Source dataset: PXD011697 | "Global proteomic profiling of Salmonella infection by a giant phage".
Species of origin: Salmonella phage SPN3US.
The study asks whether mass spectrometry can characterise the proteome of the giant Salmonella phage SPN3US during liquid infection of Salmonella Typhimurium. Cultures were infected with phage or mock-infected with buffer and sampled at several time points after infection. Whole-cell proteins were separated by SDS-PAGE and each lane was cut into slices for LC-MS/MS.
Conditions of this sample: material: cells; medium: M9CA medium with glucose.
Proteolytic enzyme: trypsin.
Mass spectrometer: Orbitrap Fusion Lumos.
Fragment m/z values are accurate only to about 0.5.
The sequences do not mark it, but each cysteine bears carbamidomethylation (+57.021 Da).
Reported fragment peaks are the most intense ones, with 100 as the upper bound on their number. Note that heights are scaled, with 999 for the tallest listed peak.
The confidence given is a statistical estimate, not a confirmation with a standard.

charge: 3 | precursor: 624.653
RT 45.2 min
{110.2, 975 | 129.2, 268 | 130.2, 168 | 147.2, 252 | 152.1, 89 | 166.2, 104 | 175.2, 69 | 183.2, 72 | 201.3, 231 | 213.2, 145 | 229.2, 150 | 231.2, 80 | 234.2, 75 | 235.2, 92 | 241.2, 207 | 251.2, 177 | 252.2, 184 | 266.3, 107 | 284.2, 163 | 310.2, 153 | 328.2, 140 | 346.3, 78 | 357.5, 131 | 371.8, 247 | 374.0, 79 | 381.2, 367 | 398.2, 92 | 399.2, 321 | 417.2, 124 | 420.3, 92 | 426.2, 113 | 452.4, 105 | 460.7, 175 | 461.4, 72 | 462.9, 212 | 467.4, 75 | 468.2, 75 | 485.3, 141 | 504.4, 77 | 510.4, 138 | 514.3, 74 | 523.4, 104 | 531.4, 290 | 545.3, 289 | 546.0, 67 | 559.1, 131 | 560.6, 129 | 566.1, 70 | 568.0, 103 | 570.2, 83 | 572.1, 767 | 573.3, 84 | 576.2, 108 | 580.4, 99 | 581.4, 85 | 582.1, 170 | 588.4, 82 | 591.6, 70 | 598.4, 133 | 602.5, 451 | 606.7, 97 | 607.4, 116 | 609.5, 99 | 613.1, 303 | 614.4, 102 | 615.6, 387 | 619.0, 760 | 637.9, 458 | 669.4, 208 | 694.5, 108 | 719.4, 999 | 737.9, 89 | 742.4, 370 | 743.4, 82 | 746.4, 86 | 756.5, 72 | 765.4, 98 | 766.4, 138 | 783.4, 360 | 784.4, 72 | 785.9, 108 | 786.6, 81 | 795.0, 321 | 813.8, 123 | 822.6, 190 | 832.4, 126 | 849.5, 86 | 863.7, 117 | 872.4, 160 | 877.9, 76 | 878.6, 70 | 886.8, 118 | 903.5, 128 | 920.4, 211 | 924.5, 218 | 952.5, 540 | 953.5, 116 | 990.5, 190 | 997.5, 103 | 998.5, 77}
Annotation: 110.2 H immonium; 619.0 precursor-H2O+++; 952.5 b8; 637.9 b11++; 602.5 b10++; 742.4 b6; 381.2 y3-NH3; 783.4 y7; 795.0 b14++; 545.3 b9++; 129.2 y1-H2O; 147.2 y1; 920.4 y8; 669.4 y6; 822.6 y14++; 460.7 y8++; 284.2 y2; 229.2 b2; 485.3 y4; 766.4 y7-NH3; 598.4 y5; 863.7 b15++; 953.5 b8 iso1; 694.5 b12++; 765.4 y7-H2O or y13++; 420.3 b7++ or y11+++; 398.2 y3; 737.9 b13++; 743.4 b6 iso1; 877.9 y15-H2O++; 784.4 y7 iso1; 566.1 y10++; 591.6 y15+++
Best hit: VEDNRQPLHNALSNHK
Assignment confidence: 0.99
Elemental formula: C78H126N28O26
Monoisotopic mass: 1870.9398 Da
Intensity explained: 44%
Bond coverage: 11 of 15
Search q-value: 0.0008
From protein: Putative major capsid protein (SPN3US_0075, G5DEG8)
Location: 198-213
Species: Salmonella phage
Measured neutral mass: 1870.937 Da
Specificity: one end was not made by the enzyme
Residues the ladder does not order: D3-Q6, P7-L8